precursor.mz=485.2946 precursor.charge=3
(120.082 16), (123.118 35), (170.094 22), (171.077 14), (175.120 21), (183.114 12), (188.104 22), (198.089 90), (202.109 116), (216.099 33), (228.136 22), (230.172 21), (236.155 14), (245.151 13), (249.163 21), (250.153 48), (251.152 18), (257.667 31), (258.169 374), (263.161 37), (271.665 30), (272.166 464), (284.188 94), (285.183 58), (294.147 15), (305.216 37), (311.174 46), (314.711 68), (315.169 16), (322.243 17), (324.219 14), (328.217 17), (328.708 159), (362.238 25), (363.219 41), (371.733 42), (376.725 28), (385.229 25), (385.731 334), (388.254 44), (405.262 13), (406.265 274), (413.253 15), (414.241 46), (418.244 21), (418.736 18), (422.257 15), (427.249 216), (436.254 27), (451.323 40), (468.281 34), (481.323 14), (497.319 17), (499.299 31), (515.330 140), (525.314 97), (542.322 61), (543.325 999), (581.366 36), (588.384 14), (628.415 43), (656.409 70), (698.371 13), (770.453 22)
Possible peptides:
1. (tmtpro)-YLVGEHK(tmtpro), probability 40%
2. something unlisted, probability 60%
Neutral mass: 1452.862 Da
Interpreted peaks:
305.216  intact tag
451.323  y1
468.281  b1
581.366  b2
588.384  y2

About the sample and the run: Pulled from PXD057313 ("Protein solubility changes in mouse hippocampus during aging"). Sample species: Mus musculus. Sample details: run type: fraction series; material: hippocampus; fraction: 9. The peptides come from proteins digested with trypsin. The measurements used Orbitrap Exploris 480 as the mass spectrometer and HCD for fragmentation.